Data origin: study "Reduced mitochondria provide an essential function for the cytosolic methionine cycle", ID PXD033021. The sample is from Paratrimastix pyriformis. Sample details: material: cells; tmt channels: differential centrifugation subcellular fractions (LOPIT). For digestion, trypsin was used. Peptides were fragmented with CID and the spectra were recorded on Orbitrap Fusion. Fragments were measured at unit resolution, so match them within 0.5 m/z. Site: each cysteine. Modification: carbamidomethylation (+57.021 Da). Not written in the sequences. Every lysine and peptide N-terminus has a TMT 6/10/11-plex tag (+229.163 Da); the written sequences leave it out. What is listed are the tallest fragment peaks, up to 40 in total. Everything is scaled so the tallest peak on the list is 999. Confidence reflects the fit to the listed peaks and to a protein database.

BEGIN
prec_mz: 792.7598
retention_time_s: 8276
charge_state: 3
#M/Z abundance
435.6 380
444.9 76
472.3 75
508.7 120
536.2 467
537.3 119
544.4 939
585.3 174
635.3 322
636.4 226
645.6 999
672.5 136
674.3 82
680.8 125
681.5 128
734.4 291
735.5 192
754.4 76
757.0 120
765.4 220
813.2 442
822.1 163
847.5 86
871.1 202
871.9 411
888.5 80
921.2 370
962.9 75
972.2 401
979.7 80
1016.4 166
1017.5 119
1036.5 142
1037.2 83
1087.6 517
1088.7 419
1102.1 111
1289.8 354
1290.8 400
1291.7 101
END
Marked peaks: 536.2 (y4), 635.3 (y5), 734.4 (y6), 847.5 (y7), 1289.8 (y11), 645.6 (y11^2+), 680.8 (y12^2+), 472.3 (b2), 585.3 (b3), 888.5 (b6), 444.9 (b6^2+), 1016.4 (b7), 508.7 (b7^2+), 1087.6 (b8), 544.4 (b8^2+), 765.4 (b12^2+), 822.1 (b13^2+), 871.9 (b14^2+), 921.2 (b15^2+), 1102.1 (b18^2+), 813.2 (b13-18^2+), 537.3 (y4 isotope), 1017.5 (b7 isotope), 1088.7 (b8 isotope)
Rank 1: NQLSSEQAPDETLVVTFLR
Assignment confidence: secure, 99%
Alternative assignments: none
Modified residues: only the fixed ones
Explained intensity: 72%
Cleavages seen: 10 of 18
Protein's organism: Paratrimastix pyriformis
Order taken from the database: N1-Q2, S4-E6, P9-T12, T16-L18